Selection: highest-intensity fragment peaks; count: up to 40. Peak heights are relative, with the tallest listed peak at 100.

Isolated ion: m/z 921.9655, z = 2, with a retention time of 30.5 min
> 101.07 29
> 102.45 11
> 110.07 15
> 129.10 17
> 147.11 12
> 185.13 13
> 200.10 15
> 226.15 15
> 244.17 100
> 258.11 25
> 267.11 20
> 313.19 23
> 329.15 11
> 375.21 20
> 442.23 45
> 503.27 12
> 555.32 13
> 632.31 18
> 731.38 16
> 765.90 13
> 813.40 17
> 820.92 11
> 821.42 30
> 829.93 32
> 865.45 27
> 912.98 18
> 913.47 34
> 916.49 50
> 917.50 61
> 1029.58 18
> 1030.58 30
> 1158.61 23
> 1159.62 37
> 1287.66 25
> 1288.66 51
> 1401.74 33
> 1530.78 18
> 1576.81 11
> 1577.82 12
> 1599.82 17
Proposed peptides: {"HEEGGTFVLTNAPIAMR": "40%"}
Observed mass: 1841.916 Da
Annotation:
> 101.07 29 none
> 102.45 11 none
> 110.07 15 immonium H
> 129.10 17 none
> 147.11 12 none
> 185.13 13 none
> 200.10 15 none
> 226.15 15 none
> 244.17 100 none
> 258.11 25 none
> 267.11 20 b2
> 313.19 23 none
> 329.15 11 none
> 375.21 20 none
> 442.23 45 none
> 503.27 12 none
> 555.32 13 none
> 632.31 18 none
> 731.38 16 none
> 765.90 13 none
> 813.40 17 none
> 820.92 11 none
> 821.42 30 none
> 829.93 32 none
> 865.45 27 none
> 912.98 18 none
> 913.47 34 none
> 916.49 50 none
> 917.50 61 none
> 1029.58 18 none
> 1030.58 30 none
> 1158.61 23 none
> 1159.62 37 none
> 1287.66 25 none
> 1288.66 51 none
> 1401.74 33 none
> 1530.78 18 none
> 1576.81 11 y15
> 1577.82 12 y15 iso1
> 1599.82 17 none

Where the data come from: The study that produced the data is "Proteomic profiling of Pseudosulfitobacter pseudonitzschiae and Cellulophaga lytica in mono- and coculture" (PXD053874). The study covers Cellulophaga lytica and Pseudosulfitobacter pseudonitzschiae. Sample conditions: material: cells from agar colonies; medium: RMAR agar (1.2% agar). The protein sample was treated with trypsin for digestion. Instrument used: Orbitrap Exploris 480. Fragmentation used: HCD.